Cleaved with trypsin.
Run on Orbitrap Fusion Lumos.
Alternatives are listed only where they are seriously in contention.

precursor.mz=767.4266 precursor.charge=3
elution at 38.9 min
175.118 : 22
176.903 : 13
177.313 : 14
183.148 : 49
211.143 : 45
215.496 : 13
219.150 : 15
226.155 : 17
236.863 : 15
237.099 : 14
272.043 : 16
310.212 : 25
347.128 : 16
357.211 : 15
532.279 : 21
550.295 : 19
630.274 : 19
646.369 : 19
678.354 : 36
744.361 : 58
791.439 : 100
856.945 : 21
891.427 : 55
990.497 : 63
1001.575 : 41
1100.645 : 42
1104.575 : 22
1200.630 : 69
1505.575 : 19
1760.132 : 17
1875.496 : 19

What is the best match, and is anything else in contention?
1. LAIDHQIPIVPIVFPDNKDR | confident

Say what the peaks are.
* 791.439 = b7
* 1200.630 = y10
* 990.497 = y8
* 744.361 = y6
* 891.427 = y7
* 183.148 = int IP-CO
* 211.143 = int IP
* 1100.645 = b10
* 1001.575 = b9
* 678.354 = b6
* 310.212 = int PIV
* 175.118 = y1
* 532.279 = y4
* 550.295 = b5

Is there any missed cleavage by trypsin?
1, on the C-terminal side of K18.

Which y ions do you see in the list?
y1, y4, y6, y7, y8 and y10.